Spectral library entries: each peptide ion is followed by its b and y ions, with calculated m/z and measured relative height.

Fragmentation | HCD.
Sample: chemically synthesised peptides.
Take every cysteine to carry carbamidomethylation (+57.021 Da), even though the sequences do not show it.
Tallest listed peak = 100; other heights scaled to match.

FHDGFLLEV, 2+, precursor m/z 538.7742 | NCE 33
[118.086,35] (y1+)
[247.129,9] (y2+)
[285.135,22] (b2+)
[359.171,2] (b6++)
[360.213,1] (y3+)
[400.162,10] (b3+)
[415.713,1] (b7++)
[457.183,13] (b4+)
[604.251,46] (b5+)
[717.336,100] (b6+)
[830.420,39] (b7+)
[959.462,13] (b8+)

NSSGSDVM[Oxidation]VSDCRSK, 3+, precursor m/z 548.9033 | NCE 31
[147.113,8] (y1+)
[202.082,36] (b2+)
[234.145,2] (y2+)
[275.642,5] (y4++)
[376.671,7] (y6++)
[426.206,7] (y7++)
[499.723,20] (y8++)
[550.277,30] (y4+)
[606.771,22] (y10++)
[650.287,23] (y11++)
[665.304,11] (y5+)
[678.798,90] (y12++)
[722.314,100] (y13++)
[752.336,49] (y6+)
[765.830,35] (y14++)
[851.404,28] (y7+)
[998.439,18] (y8+)
[1212.535,1] (y10+)

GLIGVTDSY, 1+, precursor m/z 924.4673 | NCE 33
[171.113,22] (b2+)
[182.081,11] (y1+)
[269.113,46] (y2+)
[284.197,28] (b3+)
[341.218,100] (b4+)
[384.140,9] (y3+)
[440.287,22] (b5+)
[485.188,17] (y4+)
[541.334,10] (b6+)
[584.256,3] (y5+)
[641.278,5] (y6+)
[656.361,3] (b7+)
[743.393,3] (b8+)
[754.362,7] (y7+)

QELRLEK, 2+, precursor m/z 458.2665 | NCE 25
[147.113,100] (y1+)
[258.108,32] (b2+)
[273.174,1] (y4++)
[276.155,13] (y2+)
[329.716,14] (y5++)
[371.193,5] (b3+)
[385.214,75] (b6++)
[389.239,15] (y3+)
[394.237,4] (y6++)
[527.294,6] (b4+)
[545.341,18] (y4+)
[640.378,7] (b5+)
[658.425,80] (y5+)
[769.420,71] (b6+)
[787.467,22] (y6+)

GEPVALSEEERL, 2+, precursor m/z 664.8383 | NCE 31
[132.102,1] (y1+)
[187.071,10] (b2+)
[284.124,14] (b3+)
[288.203,5] (y2+)
[383.193,5] (b4+)
[417.246,9] (y3+)
[438.227,1] (y7++)
[454.230,12] (b5+)
[473.746,1] (y8++)
[523.280,1] (y9++)
[546.288,9] (y4+)
[567.314,5] (b6+)
[571.806,71] (y10++)
[636.328,1] (y11++)
[654.346,1] (b7+)
[675.331,14] (y5+)
[762.363,69] (y6+)
[783.388,1] (b8+)
[875.447,49] (y7+)
[912.431,1] (b9+)
[946.484,100] (y8+)
[1045.552,18] (y9+)
[1142.605,20] (y10+)

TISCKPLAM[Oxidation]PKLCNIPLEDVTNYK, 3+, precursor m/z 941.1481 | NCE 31
[147.113,12] (y1+)
[215.139,38] (b2+)
[302.171,6] (b3+)
[310.176,14] (y2+)
[424.219,16] (y3+)
[462.202,7] (b4+)
[525.267,23] (y4+)
[539.774,9] (y9++)
[590.297,10] (b5+)
[624.335,24] (y5+)
[678.873,6] (b12++)
[739.362,9] (y6+)
[800.433,10] (b7+)
[868.405,8] (y7+)
[871.471,10] (b8+)
[872.451,19] (b15++)
[902.469,19] (y15++)
[1011.505,6] (y17++)
[1018.506,8] (b9+)
[1078.542,100] (y9+)
[1116.574,42] (y19++)
[1180.621,7] (y20++)
[1305.668,13] (y11+)
[1465.699,13] (y12+)

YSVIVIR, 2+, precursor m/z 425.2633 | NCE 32
[175.119,72] (y1+)
[250.681,2] (y4++)
[251.103,29] (b2+)
[288.203,15] (y2+)
[350.171,2] (b3+)
[387.271,53] (y3+)
[463.255,1] (b4+)
[500.355,95] (y4+)
[599.424,90] (y5+)
[686.456,100] (y6+)

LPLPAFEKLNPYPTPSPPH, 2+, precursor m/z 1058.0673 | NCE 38
[156.077,42] (y1+)
[211.144,36] (b2+)
[253.130,34] (y2+)
[324.228,5] (b3+)
[350.182,100] (y3+)
[421.281,3] (b4+)
[437.214,6] (y4+)
[492.318,2] (b5+)
[534.267,15] (y5+)
[635.315,2] (y6+)
[639.386,1] (b6+)
[732.367,13] (y7+)
[768.429,2] (b7+)
[895.431,3] (y8+)
[896.524,3] (b8+)
[980.533,1] (b18++)
[992.484,10] (y9+)
[1009.608,2] (b9+)
[1106.526,3] (y10+)
[1123.651,3] (b10+)
[1219.611,2] (y11+)
[1347.706,1] (y12+)
[1383.767,1] (b12+)
[1476.748,1] (y13+)
[1623.817,1] (y14+)
[1694.854,1] (y15+)
[1791.906,2] (y16+)
[1904.990,1] (y17+)

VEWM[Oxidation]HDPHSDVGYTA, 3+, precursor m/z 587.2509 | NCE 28
[191.103,45] (y2+)
[229.118,5] (b2+)
[354.166,1] (y3+)
[415.198,2] (b3+)
[524.719,4] (b8++)
[562.233,2] (b4+)
[568.235,3] (b9++)
[625.748,20] (b10++)
[675.283,16] (b11++)
[699.292,2] (b5+)
[703.793,100] (b12++)
[712.315,1] (y7+)
[785.325,47] (b13++)
[814.319,34] (b6+)
[835.849,7] (b14++)
[1048.431,2] (b8+)
[1406.579,1] (b12+)